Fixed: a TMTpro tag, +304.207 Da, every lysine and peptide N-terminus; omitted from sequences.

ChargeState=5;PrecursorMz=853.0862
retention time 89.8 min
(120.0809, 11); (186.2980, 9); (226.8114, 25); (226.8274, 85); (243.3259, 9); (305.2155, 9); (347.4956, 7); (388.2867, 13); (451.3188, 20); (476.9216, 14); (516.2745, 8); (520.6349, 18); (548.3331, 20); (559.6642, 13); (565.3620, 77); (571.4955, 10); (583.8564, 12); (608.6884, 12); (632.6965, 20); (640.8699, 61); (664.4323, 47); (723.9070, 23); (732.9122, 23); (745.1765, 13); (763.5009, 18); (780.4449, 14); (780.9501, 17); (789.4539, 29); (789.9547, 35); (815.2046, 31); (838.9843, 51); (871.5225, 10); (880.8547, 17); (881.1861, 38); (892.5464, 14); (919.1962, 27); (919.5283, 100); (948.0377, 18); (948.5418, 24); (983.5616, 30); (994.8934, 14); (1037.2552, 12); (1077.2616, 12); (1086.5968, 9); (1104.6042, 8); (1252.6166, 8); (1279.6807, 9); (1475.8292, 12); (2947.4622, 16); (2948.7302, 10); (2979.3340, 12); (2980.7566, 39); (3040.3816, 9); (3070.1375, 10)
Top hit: EAVEKDPSIVFAAIEKDPEQFIEVVNK (prob. 98%)
Calculated mass: 4260.4040 Da | Share of listed intensity explained: 53% | Backbone bonds with an ion: 15 of 26 | Organism: Bdellovibrio bacteriovorus | Measured neutral mass: 4260.395 Da | Stretches of unproven order: E1-D6, P7-S8, F11-A12, I14-E15, P18-Q20, F21-I22
Peak labels: 451.3188 -> y1, 565.3620 -> y2, 664.4323 -> y3, 763.5009 -> y4, 892.5464 -> y5, 640.8699 -> b6++, 732.9122 -> b8++, 789.4539 -> b9++, 838.9843 -> b10++, 948.0377 -> b12++, 983.5616 -> b13++, 1104.6042 -> b15++, 880.8547 -> b16+++, 919.1962 -> b17+++, 1037.2552 -> b20+++, 548.3331 -> y2-NH3, 723.9070 -> b8-H2O++, 780.4449 -> b9-H2O++, 780.9501 -> b9-NH3++, 120.0809 -> imm F, 305.2155 -> intact tag, 789.9547 -> b9++ isotope, 881.1861 -> b16+++ isotope, 948.5418 -> b12++ isotope

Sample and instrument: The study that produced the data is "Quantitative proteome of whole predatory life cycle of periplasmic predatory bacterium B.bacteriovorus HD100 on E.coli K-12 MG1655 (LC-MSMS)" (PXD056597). Taxonomy: Bdellovibrio bacteriovorus HD100. Sample details: strain: HD100 and K-12 MG1655; material: cell pellet; genotype: wild type; medium: Ca/HEPES buffer. Proteolysis: trypsin. Acquisition instrument: Orbitrap Fusion Lumos.